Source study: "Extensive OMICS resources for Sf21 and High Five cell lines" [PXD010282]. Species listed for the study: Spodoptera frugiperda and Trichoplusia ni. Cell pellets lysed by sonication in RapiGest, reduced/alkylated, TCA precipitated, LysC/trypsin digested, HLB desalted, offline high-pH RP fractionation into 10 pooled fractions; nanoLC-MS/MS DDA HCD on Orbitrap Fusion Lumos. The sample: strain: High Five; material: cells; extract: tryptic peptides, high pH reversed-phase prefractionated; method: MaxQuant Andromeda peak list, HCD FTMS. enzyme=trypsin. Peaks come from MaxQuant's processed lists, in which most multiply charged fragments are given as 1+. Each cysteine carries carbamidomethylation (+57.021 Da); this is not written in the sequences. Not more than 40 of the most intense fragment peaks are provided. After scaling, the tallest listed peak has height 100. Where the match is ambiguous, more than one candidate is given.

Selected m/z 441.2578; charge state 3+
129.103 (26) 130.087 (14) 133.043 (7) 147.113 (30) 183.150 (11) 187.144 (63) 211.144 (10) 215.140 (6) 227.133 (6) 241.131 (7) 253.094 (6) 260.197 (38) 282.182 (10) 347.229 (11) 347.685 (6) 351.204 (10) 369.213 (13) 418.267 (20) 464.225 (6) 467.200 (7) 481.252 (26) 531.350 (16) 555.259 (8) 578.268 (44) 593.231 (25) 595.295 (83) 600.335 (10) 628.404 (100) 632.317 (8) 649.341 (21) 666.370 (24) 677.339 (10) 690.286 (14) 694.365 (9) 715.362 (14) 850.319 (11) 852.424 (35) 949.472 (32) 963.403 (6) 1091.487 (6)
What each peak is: y1-H2O+ 129.10, y1-NH3+ 130.09, y1+ 147.11, int. PL-CO 183.15, int. PL 211.14, b4++ 241.13, y2+ 260.20, int. PLA 282.18, y3+ 347.23, b6++ 347.69, int. PLAS 369.21, y4+ 418.27, b4-NH3+ 464.23, int. NTHN 467.20, b4+ 481.25, y5+ 531.35, b5-NH3+ 578.27, b5+ 595.30, y6+ 628.40, a6+ 666.37, b6-NH3+ 677.34, b6+ 694.37
Proposed peptides: {"KNTHNVPLASLK": "99%"}
PTMs: none
Molecular formula: C58H100N18O17
Monoisotopic mass: 1320.7514 Da
Precursor mass error: +0.1 ppm
Explained intensity: 64%
Backbone bonds with an ion: 8 of 11
Order not fixed by the main ion series: K1-H4